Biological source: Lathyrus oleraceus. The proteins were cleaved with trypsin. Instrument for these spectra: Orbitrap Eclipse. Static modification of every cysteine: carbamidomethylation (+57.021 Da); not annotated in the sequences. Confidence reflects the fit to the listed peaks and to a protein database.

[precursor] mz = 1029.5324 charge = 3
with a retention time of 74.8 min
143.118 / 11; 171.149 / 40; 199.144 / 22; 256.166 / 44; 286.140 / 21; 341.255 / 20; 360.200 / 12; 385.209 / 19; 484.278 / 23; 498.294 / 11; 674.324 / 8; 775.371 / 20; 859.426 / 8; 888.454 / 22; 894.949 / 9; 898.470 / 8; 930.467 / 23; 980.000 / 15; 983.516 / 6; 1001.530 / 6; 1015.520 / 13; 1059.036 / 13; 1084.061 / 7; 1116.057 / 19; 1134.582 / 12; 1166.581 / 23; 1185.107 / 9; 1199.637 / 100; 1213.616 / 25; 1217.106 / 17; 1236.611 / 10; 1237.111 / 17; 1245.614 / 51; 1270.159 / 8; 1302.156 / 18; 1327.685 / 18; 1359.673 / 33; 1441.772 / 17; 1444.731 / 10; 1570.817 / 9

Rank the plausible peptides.
#1 VVGIDLGTTNSAVAAM[Oxidation]EGGKPTIITNAEGQR - 0.99

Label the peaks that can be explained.
360.200 [y3]; 674.324 [y6]; 775.371 [y7]; 888.454 [y8]; 1001.530 [y9]; 1199.637 [y11]; 1441.772 [y14]; 1570.817 [y15]; 859.426 [y16²⁺]; 894.949 [y17²⁺]; 930.467 [y18²⁺]; 980.000 [y19²⁺]; 1015.520 [y20²⁺]; 1059.036 [y21²⁺]; 1116.057 [y22²⁺]; 1166.581 [y23²⁺]; 1217.106 [y24²⁺]; 1245.614 [y25²⁺]; 1302.156 [y26²⁺]; 1359.673 [y27²⁺]; 1444.731 [y29²⁺]; 199.144 [b2]; 256.166 [b3]; 484.278 [b5]; 898.470 [y18-CH4SO²⁺]; 983.516 [y20-CH4SO²⁺]; 1084.061 [y22-CH4SO²⁺]; 1134.582 [y23-CH4SO²⁺]; 1185.107 [y24-CH4SO²⁺]; 1213.616 [y25-CH4SO²⁺]; 1236.611 [y25-H2O²⁺]; 1237.111 [y25-NH3²⁺]; 1270.159 [y26-CH4SO²⁺]; 171.149 [a2]; 286.140 [int. GID]; 385.209 [int. VGID]

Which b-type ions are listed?
b2, b3 and b5.